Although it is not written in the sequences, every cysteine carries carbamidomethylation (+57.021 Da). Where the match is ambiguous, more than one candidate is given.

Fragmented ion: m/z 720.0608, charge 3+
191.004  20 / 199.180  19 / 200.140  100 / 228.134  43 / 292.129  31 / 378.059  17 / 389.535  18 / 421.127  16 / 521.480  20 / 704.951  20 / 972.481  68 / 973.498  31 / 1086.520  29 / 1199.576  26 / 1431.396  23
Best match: NIYQIITLINPSLFDEHK
Conf.: low, 60%
Competing matches: something else, low, 40%
Fragment assignments:
ion	m/z
y8	972.48
y9	1086.52
b2	228.13
a2	200.14
internal-YQ	292.13

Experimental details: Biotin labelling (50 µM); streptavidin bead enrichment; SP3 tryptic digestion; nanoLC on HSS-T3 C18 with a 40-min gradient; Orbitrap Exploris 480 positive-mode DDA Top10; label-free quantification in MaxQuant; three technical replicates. Sample details: organism: Plasmodium falciparum; strain: NF54; extract: streptavidin pull-down of biotinylated proteins; method: nanoLC-MS/MS Orbitrap Exploris 480 DDA positive mode. Peptides were produced with trypsin as the protease. The peptide ions were fragmented by HCD.